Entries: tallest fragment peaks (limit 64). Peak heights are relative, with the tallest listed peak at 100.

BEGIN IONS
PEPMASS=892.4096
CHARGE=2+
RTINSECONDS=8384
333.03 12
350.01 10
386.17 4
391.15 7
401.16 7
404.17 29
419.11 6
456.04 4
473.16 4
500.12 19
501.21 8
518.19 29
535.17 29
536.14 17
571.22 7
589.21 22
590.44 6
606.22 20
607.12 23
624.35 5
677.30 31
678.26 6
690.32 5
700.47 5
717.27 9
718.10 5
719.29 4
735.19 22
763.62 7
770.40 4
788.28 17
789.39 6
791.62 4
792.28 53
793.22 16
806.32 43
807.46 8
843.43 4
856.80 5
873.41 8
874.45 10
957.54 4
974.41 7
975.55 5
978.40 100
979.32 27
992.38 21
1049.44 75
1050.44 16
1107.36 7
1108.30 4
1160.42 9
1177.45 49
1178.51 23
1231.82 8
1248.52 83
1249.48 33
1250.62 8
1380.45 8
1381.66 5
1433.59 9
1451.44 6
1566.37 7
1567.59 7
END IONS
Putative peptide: SFDSVAQAWDAAMADAK, almost certain
Chemical formula: C77H114N20O27S
Monoisotopic mass: 1782.7883 Da
Error: +9.2 ppm
Species: Escherichia coli
Neutral mass: 1782.805 Da
Fragment assignments: y9 (978.40) | y12 (1248.52) | y10 (1049.44) | y8 (792.28) | y11 (1177.45) | b8 (806.32) | y7 (677.30) | y5 (535.17) | y4 (404.17) | b5-H2O or y5-NH3 (518.19) | y9 isotope (979.32) | b6 (607.12) | b7 (735.19) | b6-H2O or y6-NH3 (589.21) | b9 (992.38) | y6 (606.22) | b8-H2O (788.28) | b5 (536.14) | y10 isotope (1050.44) | y8 isotope (793.22) | y3 (333.03) | b3 (350.01) | b7-H2O (717.27) | b11-H2O or y11-NH3 (1160.42) | b14-H2O (1433.59) | b8 isotope (807.46) | b13 (1380.45) | b9-H2O (974.41) | b10 (1107.36) | b14 (1451.44) | y7 isotope (678.26) | b4-H2O (419.11) | b9-H2O isotope (975.55) | b7-H2O isotope (718.10) | b10 isotope (1108.30) | y4-H2O (386.17)

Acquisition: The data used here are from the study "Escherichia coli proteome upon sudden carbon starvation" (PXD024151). The sample analysed here came from Escherichia coli. Sample conditions: material: cells. Protein cleavage by trypsin. These are CID spectra acquired on LTQ Orbitrap Elite. The fragment scans are low resolution (about ±0.5 m/z).